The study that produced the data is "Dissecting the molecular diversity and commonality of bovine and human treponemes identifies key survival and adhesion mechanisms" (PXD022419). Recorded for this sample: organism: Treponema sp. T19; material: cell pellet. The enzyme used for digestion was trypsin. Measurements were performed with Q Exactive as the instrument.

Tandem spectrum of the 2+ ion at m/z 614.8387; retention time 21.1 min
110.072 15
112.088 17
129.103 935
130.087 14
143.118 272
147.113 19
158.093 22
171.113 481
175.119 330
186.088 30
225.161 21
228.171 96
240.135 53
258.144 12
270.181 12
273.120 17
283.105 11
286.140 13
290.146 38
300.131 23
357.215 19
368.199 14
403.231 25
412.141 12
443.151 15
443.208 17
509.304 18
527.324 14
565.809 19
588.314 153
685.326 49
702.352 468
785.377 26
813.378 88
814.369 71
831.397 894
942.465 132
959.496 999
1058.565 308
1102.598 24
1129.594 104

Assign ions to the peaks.
y1 175.119
y2 290.146
y3 403.231
y5 588.314
y6 702.352
y7 831.397
y8 959.496
y9 1058.565
y10 1129.594
b2 171.113
b3 270.181
b5 527.324
y1-NH3 158.093
y2-NH3 273.120
y5-NH3(2+) 286.140
y6-NH3 685.326
y7-H2O 813.378
y7-NH3 814.369
y8-NH3 942.465
b5-H2O 509.304
a2 143.118
int. GQ 186.088
int. VK 228.171
int. KE-H2O 240.135
int. KE 258.144
int. NGQ 300.131
int. VKE 357.215
imm(R-NH3) 112.088

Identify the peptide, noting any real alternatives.
VAVKENGQLDR
ID confidence: 99%
Alternative assignments: n/a